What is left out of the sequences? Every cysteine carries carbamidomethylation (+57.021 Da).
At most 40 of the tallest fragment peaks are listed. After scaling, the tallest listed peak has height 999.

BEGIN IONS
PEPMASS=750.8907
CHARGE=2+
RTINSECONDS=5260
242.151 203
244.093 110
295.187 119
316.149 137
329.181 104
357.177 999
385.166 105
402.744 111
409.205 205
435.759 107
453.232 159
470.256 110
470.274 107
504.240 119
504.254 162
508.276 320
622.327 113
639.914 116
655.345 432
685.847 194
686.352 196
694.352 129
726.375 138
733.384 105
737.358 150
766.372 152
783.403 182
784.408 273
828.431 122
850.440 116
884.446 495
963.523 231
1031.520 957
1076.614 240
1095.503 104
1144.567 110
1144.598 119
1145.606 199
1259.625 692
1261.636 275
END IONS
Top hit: LQDIFTQFVDFK 99%
Matched intensity: 65%
Bond coverage: 9 of 11
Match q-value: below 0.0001
Order taken from the database: D10-K12
Peaks accounted for: 242.151 is b2, 244.093 is QD internal, 329.181 is a3, 357.177 is b3, 409.205 is y3, 453.232 is b4-17, 470.256 is b4, 508.276 is y4, 655.345 is y5, 685.847 is y11-17(2+), 686.352 is y11-17(2+) M+1, 694.352 is y11(2+), 766.372 is y6-17, 783.403 is y6, 828.431 is b7-18, 884.446 is y7, 1031.520 is y8, 1144.598 is y9, 1259.625 is y10

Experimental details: The sample material stems from Adineta vaga. Conditions of this sample: material: whole animal soluble protein extract. Enzyme used for proteolysis: trypsin. The spectra were recorded on timsTOF Pro.